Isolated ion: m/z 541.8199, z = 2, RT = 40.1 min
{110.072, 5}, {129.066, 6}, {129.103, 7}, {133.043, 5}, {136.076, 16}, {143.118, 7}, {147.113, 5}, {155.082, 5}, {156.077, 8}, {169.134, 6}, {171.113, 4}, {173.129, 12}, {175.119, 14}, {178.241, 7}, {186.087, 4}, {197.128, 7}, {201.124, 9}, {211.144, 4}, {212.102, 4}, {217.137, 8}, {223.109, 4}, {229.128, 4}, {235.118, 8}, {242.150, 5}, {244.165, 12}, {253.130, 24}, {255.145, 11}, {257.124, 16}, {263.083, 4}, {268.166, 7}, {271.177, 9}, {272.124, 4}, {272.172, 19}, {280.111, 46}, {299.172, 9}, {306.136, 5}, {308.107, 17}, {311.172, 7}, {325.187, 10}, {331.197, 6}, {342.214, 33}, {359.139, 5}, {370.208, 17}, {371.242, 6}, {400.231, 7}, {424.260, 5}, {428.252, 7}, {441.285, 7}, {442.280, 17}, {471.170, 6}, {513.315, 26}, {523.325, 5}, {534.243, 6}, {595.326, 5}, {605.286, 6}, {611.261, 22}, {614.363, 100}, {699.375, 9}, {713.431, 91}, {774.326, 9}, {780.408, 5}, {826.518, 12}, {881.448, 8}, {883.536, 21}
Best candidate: AGAGLVTAAVPR
Reliability: 0.99
Other possibilities: none
Modified residues: none
Formula: C47H83N15O14
Explained intensity: 57%
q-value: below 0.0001
Stretches of unproven order: A1-G2
Fragment assignments: 129.066 [b2], 143.118 [internal GL-28], 169.134 [internal VP-28], 171.113 [internal GL], 173.129 [internal VT-28], 175.119 [y1], 186.087 [internal GAG], 197.128 [internal VP], 201.124 [internal VT], 229.128 [a4], 242.150 [internal AGL], 255.145 [y2-17], 257.124 [b4], 268.166 [internal AVP], 272.172 [y2], 299.172 [y6-17^2], 342.214 [a5], 370.208 [b5], 371.242 [y3], 442.280 [y4], 513.315 [y5], 614.363 [y6], 713.431 [y7], 826.518 [y8], 883.536 [y9]

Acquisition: This sample is of Moorella thermoacetica ATCC 39073 origin. Recorded for this sample: strain: ATCC 39073. Enzyme: trypsin. Instrument: Orbitrap Fusion Lumos; fragmentation: HCD.